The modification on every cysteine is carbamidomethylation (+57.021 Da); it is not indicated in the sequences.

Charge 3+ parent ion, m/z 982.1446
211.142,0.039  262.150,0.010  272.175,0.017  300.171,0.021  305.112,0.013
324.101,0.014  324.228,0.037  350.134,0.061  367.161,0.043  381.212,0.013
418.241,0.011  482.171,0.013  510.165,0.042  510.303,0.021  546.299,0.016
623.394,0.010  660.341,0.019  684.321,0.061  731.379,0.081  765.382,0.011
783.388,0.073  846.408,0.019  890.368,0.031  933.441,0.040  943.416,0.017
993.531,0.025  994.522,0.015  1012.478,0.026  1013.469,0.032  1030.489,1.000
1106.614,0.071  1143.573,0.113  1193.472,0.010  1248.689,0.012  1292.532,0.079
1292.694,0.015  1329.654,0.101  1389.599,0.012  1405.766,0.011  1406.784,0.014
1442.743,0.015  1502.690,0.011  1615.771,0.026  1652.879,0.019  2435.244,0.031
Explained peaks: [(262.150, "y2 +SR"), (418.241, "y4 +GV"), (546.299, "y6 +GA"), (660.341, "y7 +N"), (731.379, "y8 +A"), (846.408, "y9 +D"), (933.441, "y10 +S"), (1030.489, "y11 +P"), (1143.573, "y12 +I"), (1329.654, "y13 +W"), (1442.743, "y14 +L"), (1652.879, "y16 +PL"), (2435.244, "y24"), (350.134, "b3 +DAY"), (510.165, "b4 +C"), (890.368, "b8"), (1193.472, "b11 +TSD"), (1389.599, "b13 +VP"), (1502.690, "b14 +L"), (1615.771, "b15 +L"), (1012.478, "y11-18"), (1013.469, "y11-17"), (482.171, "a4"), (272.175, "LW-28 internal"), (300.171, "LW internal"), (324.101, "YC internal"), (324.228, "PLL internal"), (381.212, "PPSV internal"), (623.394, "PLLWI internal")]
ID: DAYCPPSVTSDVPLLWIPSDANGAGVSR (99%)
Modified residues: only the fixed ones
Molecular formula: C129H198N34O43S
Calculated mass: 2943.4073 Da
Error: +1.6 ppm
Explained intensity: 78%
Bond coverage: 17 of 27
From protein: DUF221 domain-containing protein (SMACR_00750, A0A8S8ZVC6)
Residues: 831-858
Organism: Sordaria macrospora
Observed mass: 2943.412 Da

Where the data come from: The analysed material came from Sordaria macrospora. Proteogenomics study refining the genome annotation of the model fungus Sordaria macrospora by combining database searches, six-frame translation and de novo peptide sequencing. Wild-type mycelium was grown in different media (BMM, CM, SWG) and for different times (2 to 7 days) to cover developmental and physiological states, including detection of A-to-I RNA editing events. Digest: trypsin.